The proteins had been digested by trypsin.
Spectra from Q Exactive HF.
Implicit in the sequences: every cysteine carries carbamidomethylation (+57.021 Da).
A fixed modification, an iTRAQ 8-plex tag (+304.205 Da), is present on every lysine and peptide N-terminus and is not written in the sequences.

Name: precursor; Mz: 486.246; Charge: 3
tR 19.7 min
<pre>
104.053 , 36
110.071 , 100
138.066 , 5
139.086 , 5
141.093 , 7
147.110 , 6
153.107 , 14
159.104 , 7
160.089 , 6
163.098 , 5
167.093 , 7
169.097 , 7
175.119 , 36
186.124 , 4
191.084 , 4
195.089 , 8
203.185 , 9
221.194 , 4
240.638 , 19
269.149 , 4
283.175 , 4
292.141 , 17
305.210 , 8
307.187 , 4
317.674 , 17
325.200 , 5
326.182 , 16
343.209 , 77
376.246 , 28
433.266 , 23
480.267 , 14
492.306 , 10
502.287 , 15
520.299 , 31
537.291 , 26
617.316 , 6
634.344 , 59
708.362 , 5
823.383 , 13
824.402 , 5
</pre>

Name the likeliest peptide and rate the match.
1. AGSMGDPGHPAR (confidence 99%)

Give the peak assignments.
- Imm-H, 110.07
- y3, 343.21
- y6, 634.34
- y1, 175.12
- Imm-M, 104.05
- b3, 520.30
- b1, 376.25
- y5, 537.29
- b2, 433.27
- y4++, 240.64
- y6++, 317.67
- int PGH, 292.14
- y3-NH3, 326.18
- b3-H2O, 502.29
- y4, 480.27
- b6, 823.38
- a3, 492.31
- intact tag, 305.21
- int GH, 195.09
- int GH-CO, 167.09
- int PA, 169.10
- y6-NH3, 617.32
- b5, 708.36
- y3-H2O, 325.20
- y5++, 269.15

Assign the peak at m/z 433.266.
m/z 433.266 is labelled b2, which refers to the first 2 residues (AG), charge 1+.

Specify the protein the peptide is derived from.
Laminin subunit gamma 3 (A0A8C2NKI7), residues 513 to 524 (other genes whose proteins hold it: 1).